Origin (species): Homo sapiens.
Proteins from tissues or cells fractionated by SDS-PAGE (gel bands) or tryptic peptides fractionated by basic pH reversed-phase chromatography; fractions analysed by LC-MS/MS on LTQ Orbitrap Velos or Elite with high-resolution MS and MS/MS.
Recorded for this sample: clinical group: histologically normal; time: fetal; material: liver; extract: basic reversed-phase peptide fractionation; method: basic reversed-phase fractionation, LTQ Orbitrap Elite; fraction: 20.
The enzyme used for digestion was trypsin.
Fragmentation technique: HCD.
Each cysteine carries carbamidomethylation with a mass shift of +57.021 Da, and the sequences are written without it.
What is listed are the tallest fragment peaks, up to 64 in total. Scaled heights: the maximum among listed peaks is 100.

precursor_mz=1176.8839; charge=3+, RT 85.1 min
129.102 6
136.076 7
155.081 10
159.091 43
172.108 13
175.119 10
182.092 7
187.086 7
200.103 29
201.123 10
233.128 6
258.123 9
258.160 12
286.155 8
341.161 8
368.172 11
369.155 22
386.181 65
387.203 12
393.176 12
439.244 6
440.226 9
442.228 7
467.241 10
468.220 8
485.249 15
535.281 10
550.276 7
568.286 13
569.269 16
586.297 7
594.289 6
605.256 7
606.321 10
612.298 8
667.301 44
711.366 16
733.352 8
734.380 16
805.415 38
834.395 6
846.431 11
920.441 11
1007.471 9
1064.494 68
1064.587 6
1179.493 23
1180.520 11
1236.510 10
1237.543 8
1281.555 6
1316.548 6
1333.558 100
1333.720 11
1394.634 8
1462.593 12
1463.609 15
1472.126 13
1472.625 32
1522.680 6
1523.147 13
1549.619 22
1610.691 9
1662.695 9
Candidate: QAWVTPFTSGDKIGCFALSEPGN[+0.9840]GSDAGAASTTAR
Confidence: strong, 90%
Elemental formula: C151H230N42O54S
Precursor mass error: +1.0 ppm
Explained intensity: 56%
Backbone bonds with an ion: 13 of 34
Protein match: Short-chain specific acyl-CoA dehydrogenase, mitochondrial (ACADS, P16219)
Precursor neutral mass: 3527.630 Da
Peak assignments:
129.102 6 none
136.076 7 none
155.081 10 internal-PG
159.091 43 immonium W
172.108 13 a2
175.119 10 y1
182.092 7 b2-H2O
187.086 7 none
200.103 29 b2
201.123 10 internal-VT
233.128 6 none
258.123 9 internal-AW
258.160 12 internal-WV-CO
286.155 8 internal-WV
341.161 8 none
368.172 11 b3-H2O
369.155 22 b3-NH3
386.181 65 b3
387.203 12 internal-WVT
393.176 12 internal-FTSG
439.244 6 none
440.226 9 none
442.228 7 none
467.241 10 b4-H2O
468.220 8 b4-NH3
485.249 15 b4
535.281 10 y5
550.276 7 none
568.286 13 b5-H2O
569.269 16 b5-NH3
586.297 7 b5
594.289 6 none
605.256 7 internal-PFTSGD
606.321 10 y6
612.298 8 none
667.301 44 y15(2+)
711.366 16 none
733.352 8 none
734.380 16 y8
805.415 38 y9
834.395 6 none
846.431 11 none
920.441 11 y10
1007.471 9 y11
1064.494 68 y12
1064.587 6 none
1179.493 23 none
1180.520 11 none
1236.510 10 none
1237.543 8 none
1281.555 6 none
1316.548 6 none
1333.558 100 none
1333.720 11 none
1394.634 8 none
1462.593 12 none
1463.609 15 none
1472.126 13 none
1472.625 32 none
1522.680 6 none
1523.147 13 none
1549.619 22 none
1610.691 9 none
1662.695 9 none